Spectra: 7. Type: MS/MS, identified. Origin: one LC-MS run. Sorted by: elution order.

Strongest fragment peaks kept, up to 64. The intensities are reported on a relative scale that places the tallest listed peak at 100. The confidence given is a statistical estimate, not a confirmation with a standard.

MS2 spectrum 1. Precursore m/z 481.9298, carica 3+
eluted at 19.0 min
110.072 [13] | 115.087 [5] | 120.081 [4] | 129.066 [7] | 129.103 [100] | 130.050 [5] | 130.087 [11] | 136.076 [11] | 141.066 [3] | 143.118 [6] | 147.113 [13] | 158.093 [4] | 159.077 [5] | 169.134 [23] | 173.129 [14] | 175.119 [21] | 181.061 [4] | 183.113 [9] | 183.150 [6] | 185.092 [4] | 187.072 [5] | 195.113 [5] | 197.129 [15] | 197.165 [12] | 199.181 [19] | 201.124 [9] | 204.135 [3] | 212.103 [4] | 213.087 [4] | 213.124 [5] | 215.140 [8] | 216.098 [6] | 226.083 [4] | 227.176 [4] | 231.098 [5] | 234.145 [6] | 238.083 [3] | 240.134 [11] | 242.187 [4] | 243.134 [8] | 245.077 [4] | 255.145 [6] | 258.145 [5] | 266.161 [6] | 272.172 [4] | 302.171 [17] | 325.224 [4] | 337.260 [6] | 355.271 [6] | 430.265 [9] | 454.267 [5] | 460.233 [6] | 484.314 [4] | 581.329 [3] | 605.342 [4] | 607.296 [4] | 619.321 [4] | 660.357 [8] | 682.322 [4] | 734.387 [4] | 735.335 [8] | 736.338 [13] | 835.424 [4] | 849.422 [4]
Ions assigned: b3-H2O^2 169.134 | b4-NH3^2 234.145 | b2 242.187 | y3 302.171 | b3-H2O 337.260 | b3 355.271 | y4 430.265 | b4 484.314 | b5-NH3 581.329 | y6 660.357
Likeliest peptide: KIIENGETEKPVS
Match confidence: 0.99
Runners-up: nothing close
Elemental formula: C62H106N16O23 | Precursor error: +4.1 ppm | Residues the ladder does not order: K1-I2, N5-E7, T8-E9, P11-S13

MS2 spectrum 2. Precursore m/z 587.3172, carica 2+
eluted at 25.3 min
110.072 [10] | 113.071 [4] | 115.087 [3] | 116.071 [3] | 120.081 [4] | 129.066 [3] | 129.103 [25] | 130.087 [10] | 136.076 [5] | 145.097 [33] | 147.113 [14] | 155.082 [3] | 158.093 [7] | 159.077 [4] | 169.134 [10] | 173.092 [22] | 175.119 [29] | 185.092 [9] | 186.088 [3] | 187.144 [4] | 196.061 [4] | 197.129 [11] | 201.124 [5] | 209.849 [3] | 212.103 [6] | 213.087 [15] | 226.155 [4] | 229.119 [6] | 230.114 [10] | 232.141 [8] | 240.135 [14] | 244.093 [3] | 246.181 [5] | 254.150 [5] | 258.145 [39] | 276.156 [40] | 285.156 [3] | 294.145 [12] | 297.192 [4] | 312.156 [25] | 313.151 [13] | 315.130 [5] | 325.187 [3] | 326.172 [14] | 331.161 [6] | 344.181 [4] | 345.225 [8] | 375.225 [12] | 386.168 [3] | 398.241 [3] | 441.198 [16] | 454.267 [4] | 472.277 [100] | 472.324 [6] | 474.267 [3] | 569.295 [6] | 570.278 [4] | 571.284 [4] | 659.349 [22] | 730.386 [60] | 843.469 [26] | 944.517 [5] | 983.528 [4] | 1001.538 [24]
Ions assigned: a2 145.097 | b2-H2O 155.082 | y1-NH3 158.093 | b2 173.092 | y1 175.119 | b3-H2O 212.103 | b3 230.114 | b4-H2O 313.151 | internal ANE 315.130 | b4 331.161 | y3 345.225 | internal AANE 386.168 | y4 474.267 | y5-NH3 571.284 | y6 659.349 | y7 730.386 | y8 843.469 | y9 944.517 | y10-H2O 983.528 | y10 1001.538
Likeliest peptide: TAGTIAANEAVR
Match confidence: 0.99
Runners-up: nothing close
Elemental formula: C48H84N16O18 | Precursor error: +4.2 ppm | Residues the ladder does not order: T1-A2, A7-N8, A10-V11

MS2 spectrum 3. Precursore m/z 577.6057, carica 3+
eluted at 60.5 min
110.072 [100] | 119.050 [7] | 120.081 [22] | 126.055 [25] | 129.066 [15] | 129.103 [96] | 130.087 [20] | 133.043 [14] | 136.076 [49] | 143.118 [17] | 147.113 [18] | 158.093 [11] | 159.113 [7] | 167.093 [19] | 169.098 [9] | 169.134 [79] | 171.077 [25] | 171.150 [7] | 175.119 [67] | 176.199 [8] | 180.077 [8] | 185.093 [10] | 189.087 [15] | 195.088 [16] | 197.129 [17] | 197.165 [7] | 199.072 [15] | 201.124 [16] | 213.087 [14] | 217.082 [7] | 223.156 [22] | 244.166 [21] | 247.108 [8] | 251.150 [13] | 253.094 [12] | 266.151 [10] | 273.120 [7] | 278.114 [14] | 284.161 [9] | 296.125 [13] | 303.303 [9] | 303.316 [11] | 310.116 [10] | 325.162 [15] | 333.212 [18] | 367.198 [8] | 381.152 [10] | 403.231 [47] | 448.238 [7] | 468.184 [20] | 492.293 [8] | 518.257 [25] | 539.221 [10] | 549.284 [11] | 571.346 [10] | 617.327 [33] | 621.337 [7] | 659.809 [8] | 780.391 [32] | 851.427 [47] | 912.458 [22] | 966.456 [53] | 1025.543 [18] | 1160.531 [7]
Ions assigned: imm(H) 110.072 | internal AG 129.066 | imm(Y) 136.076 | y1-NH3 158.093 | internal GH-CO 167.093 | internal PV-CO 169.134 | y1 175.119 | internal SP 185.093 | a2 189.087 | internal GH 195.088 | internal PV 197.129 | b2-H2O 199.072 | b2 217.082 | internal HD 253.094 | internal SPV-H2O 266.151 | y2-NH3 273.120 | internal SPV 284.161 | b3-H2O 296.125 | internal GHD 310.116 | internal AGHD 381.152 | y3 403.231 | y4 518.257 | y5 617.327 | y12^2 659.809 | y6 780.391 | y7 851.427 | y8 966.456 | y10 1160.531
Likeliest peptide: ESPVSAGHDAYVDLDR
Match confidence: 0.99
Runners-up: nothing close
Elemental formula: C73H111N21O28 | Precursor error: +2.6 ppm | Residues the ladder does not order: E1-S2, P3-V4, S5-A6, G7-H8, L14-D15

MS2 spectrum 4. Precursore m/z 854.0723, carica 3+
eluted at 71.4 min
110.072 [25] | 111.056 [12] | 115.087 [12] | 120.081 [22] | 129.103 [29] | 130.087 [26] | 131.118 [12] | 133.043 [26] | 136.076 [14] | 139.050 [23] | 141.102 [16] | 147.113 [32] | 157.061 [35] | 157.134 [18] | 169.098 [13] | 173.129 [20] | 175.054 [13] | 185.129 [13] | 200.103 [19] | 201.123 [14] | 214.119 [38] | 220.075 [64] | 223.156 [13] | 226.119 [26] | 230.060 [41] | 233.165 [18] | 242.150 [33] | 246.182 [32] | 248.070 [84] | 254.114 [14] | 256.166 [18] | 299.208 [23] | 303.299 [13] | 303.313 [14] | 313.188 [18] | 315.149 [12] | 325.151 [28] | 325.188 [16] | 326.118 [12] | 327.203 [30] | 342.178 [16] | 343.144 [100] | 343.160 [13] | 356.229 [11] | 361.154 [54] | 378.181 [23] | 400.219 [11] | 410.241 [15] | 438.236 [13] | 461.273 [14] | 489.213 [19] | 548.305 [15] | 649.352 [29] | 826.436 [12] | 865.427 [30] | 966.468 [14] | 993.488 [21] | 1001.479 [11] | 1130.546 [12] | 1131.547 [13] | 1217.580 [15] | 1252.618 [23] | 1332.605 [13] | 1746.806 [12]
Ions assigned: imm(H) 110.072 | y1-H2O 129.103 | y1-NH3 130.087 | a1 133.043 | y1 147.113 | internal AI-CO 157.134 | internal SL-CO 173.129 | internal AI 185.129 | internal QA 200.103 | internal SL 201.123 | internal AAA 214.119 | a2 220.075 | b2-H2O 230.060 | internal LQ 242.150 | y2 246.182 | b2 248.070 | internal AAI 256.166 | internal LQA 313.188 | internal AAAI 327.203 | internal QAAA 342.178 | b3-H2O 343.144 | y3-H2O 356.229 | b3 361.154 | internal SLQA 400.219 | y4 461.273 | b4 489.213 | y5 548.305 | y6 649.352 | y8 865.427 | y9 993.488 | y10 1130.546 | y10 isotope 1131.547 | y11 1217.580 | y12 1332.605
Likeliest peptide: C(+57.02)SLQAAAILDANDSHQTDTSSQVK
Match confidence: 0.99
Runners-up: nothing close
Elemental formula: C103H170N32O42S | Precursor error: +3.1 ppm | Residues the ladder does not order: C1-S2, A5-N12, T17-D18, S21-Q22

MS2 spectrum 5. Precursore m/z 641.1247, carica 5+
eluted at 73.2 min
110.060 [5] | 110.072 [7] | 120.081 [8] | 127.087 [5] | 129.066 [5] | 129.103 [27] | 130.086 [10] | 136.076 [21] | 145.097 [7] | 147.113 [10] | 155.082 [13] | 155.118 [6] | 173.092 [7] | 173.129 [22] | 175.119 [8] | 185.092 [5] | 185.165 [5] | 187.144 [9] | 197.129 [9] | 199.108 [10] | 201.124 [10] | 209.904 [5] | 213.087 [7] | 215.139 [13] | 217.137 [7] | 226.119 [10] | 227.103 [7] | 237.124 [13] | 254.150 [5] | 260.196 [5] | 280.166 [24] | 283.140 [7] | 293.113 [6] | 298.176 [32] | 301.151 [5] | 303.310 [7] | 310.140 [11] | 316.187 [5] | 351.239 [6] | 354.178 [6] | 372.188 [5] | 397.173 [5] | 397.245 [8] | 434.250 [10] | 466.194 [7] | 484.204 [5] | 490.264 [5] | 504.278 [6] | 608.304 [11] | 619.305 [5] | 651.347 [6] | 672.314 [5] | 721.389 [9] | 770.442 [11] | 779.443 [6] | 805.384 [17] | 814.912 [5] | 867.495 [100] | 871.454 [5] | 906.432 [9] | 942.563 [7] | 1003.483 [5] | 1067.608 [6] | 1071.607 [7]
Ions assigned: imm(H) 110.072 | imm(F) 120.081 | y1-H2O 129.103 | y1-NH3 130.086 | imm(Y) 136.076 | y3^2 145.097 | y1 147.113 | b2-H2O 155.082 | b2 173.092 | y2-NH3 201.124 | b3-H2O 226.119 | b4-H2O 283.140 | b4 301.151 | internal PPD 310.140 | b5-H2O 354.178 | b5 372.188 | internal PPDS 397.173 | internal PPDSS 484.204 | y5 504.278 | y6 651.347 | y7 779.443 | y14^2 814.912 | y15^2 871.454
Likeliest peptide: ATAGAPPDSSLVTYELHSRPEQDKFSQAAK
Match confidence: 0.90
Runners-up: nothing close
Elemental formula: C139H217N39O48 | Precursor error: +4.1 ppm | Residues the ladder does not order: A1-T2, A3-G4, P6-E15, H17-D23, S26-Q27

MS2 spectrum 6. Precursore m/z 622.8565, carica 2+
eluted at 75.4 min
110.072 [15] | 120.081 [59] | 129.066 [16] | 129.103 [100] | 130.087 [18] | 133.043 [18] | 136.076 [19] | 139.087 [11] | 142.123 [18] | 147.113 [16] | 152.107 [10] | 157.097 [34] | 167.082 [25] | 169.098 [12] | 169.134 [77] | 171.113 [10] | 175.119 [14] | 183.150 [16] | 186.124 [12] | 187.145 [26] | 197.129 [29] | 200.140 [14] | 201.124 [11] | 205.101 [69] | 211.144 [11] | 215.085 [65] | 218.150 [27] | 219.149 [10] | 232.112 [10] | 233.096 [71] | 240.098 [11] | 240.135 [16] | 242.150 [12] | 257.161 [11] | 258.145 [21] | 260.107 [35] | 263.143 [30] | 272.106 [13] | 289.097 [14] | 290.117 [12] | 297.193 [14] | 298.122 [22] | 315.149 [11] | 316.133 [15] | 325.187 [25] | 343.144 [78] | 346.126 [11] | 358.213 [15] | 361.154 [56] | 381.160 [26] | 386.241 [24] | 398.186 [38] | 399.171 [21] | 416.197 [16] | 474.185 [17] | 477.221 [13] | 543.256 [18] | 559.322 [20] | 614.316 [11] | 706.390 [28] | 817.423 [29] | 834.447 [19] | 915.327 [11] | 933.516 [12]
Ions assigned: imm(F) 120.081 | y1-H2O 129.103 | y1-NH3 130.087 | y1 147.113 | a2 187.145 | b2-H2O 197.129 | y2-H2O 257.161 | y2-NH3 258.145 | y5 559.322 | y6 706.390 | y7-NH3 817.423 | y7 834.447 | y8 933.516
Likeliest peptide: LTPVQFGNLQK
Match confidence: 0.99
Runners-up: nothing close
Elemental formula: C57H93N15O16 | Precursor error: +4.8 ppm | Residues the ladder does not order: L1-P3, G7-Q10

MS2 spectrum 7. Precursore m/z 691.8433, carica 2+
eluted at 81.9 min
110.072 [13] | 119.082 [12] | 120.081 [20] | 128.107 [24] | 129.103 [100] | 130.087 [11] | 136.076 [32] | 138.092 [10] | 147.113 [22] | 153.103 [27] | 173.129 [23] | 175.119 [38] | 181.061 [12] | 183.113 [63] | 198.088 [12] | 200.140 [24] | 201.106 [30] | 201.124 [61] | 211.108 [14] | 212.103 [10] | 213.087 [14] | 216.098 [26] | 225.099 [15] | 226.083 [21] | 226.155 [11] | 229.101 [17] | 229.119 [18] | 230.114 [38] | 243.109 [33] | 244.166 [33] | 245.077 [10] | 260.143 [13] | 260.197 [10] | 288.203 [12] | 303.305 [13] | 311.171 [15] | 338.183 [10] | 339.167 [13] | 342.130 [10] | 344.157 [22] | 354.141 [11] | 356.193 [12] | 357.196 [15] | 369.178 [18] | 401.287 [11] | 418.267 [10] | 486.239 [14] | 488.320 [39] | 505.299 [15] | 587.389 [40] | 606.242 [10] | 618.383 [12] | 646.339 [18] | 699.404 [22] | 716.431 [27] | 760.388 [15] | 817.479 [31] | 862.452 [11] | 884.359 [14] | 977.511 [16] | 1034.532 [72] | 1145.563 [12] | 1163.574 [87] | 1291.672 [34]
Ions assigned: y1-H2O 129.103 | y1-NH3 130.087 | imm(Y) 136.076 | y1 147.113 | a2 201.124 | b2-H2O 211.108 | b2 229.119 | y2 260.197 | y4 418.267 | y5 505.299 | y6 618.383 | y8 862.452
Likeliest peptide: EVEYDELSSALK
Match confidence: 0.90
Runners-up: nothing close
Elemental formula: C60H95N13O24 | Precursor error: +7.8 ppm | Residues the ladder does not order: E1-V2, E3-Y4, D5-E6, S9-A10
Probably co-isolated: VTQNLPMKEGC(+57.02)TEVSLLR, charge 3, m/z 692.36; its peaks: y1 175.119 | y2 288.203 | y3 401.287 | y4 488.320 | y5 587.389 | y6 716.431 | y7 817.479 | y8 977.511 | y9 1034.532 | y10 1163.574 | y11 1291.672

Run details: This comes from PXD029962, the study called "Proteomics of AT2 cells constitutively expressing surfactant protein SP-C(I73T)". The sample was taken from Mus musculus. Conditions of this sample: strain: C57BL/6J; material: isolated lung alveolar type 2 cells; genotype: wild type (WT/CreERT). The digestion used trypsin. Peptides were fragmented with HCD and the spectra were recorded on Q Exactive HF.